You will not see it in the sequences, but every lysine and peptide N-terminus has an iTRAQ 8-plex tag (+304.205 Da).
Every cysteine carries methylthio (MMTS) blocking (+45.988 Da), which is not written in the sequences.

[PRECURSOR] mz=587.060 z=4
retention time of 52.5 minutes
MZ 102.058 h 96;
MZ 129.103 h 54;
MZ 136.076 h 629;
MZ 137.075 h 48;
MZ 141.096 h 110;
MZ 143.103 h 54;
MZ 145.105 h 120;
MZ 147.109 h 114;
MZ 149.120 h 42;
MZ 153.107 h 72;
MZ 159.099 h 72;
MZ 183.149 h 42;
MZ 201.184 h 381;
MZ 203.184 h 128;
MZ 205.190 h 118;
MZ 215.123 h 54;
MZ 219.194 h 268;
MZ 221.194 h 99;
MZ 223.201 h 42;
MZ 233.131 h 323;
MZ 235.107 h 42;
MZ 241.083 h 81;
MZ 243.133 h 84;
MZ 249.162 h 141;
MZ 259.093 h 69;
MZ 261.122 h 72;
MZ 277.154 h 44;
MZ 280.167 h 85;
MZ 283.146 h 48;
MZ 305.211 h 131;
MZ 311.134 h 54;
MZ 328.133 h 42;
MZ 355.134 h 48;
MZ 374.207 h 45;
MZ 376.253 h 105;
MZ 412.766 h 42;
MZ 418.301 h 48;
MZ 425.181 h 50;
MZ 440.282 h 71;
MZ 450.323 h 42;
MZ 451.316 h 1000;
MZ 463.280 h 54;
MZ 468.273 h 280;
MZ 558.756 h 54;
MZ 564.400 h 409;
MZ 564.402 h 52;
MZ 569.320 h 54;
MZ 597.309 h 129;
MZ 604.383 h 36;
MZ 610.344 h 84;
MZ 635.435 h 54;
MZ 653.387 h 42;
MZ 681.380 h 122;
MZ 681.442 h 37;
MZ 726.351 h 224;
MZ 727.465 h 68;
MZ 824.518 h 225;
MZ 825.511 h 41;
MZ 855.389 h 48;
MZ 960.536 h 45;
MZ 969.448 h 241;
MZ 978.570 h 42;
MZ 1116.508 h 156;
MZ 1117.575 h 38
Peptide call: YEEENFYLEPYLK
Match probability: 99%
Monoisotopic mass: 2344.2088 Da; Cleavages seen: 10 of 12; Source protein: Cytochrome b-c1 complex subunit 7 (UQCRB, P14927); Taxon: Homo sapiens; Order not shown by the fragments: Y7-E9
Fragment assignments:
ion	m/z
y1	451.316
y2	564.402
y3	727.465
y4	824.518
y4^2+	412.766
b1	468.273
b2	597.309
b3	726.351
b4	855.389
b5	969.448
b6	1116.508
a1	440.282
a2	569.320
internal-EE-H2O	241.083
internal-LE	243.133
internal-EE	259.093
internal-PY	261.122
internal-YL	277.154
internal-PYL	374.207
internal-NFY	425.181
immonium Y	136.076
cleaved tag	305.211

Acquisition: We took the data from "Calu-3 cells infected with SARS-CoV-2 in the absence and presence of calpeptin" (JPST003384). The sample was sourced from Homo sapiens. The study examines how the proteome of the human lung adenocarcinoma cell line Calu-3 changes on SARS-CoV-2 infection. Infection was done with and without calpeptin, a cysteine protease inhibitor that acts on the viral protease Mpro and on host cathepsin L and calpain. Each sample was fractionated, apparently by cation exchange, and the fractions were analysed by LC-MS/MS. Cell lysate proteins digested and fractionated (apparently cation exchange, CEX fractions); 85 min LC gradient on a TripleTOF 5600. Sample conditions: strain: Calu-3; material: cells. Cleaved with trypsin. What were the spectra measured on? TripleTOF 5600.